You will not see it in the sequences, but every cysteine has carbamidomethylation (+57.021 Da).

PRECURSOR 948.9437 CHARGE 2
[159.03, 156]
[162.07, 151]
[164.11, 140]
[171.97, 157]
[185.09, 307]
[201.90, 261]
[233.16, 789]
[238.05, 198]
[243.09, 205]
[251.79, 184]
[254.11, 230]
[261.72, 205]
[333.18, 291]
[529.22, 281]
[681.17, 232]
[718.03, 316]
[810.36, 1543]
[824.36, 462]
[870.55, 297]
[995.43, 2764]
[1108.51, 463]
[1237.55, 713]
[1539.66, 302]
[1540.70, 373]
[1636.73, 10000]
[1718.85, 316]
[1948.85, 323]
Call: FLPSSQELGNTSSSEGEK - fairly confident, 90%
Mods: none | Molecular formula: C79H125N21O33 | Monoisotopic mass: 1895.8749 Da | Precursor error: -1.1 ppm | Protein match: Transmembrane protein 131 (Tmem131, O70472) | Residues: 1537-1554 | Species: Mus musculus | Order not shown by the fragments: F1-L2, S4-Q6, G9-N10, T11-E15, G16-K18
Assignments:
| m/z | ion |
|---|---|
| 1636.73 | y16 |
| 995.43 | y10 |
| 810.36 | y16-NH3++ |
| 233.16 | a2 |
| 1237.55 | y12 |
| 1108.51 | y11 |
| 824.36 | y8 |
| 185.09 | PS internal |
| 1539.66 | y15 |
| 333.18 | y3 |
| 529.22 | PSSQE internal |

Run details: The sample is from Mus musculus. Sample details: material: RNA pull-down eluate from differentiated neuronal cell lysate; extract: desthiobiotinylated RNA affinity purification. The protein sample was treated with trypsin for digestion. The spectra were recorded on Q Exactive HF. Processing: isotope clusters collapsed and converted to charge 1; other peaks left as measured.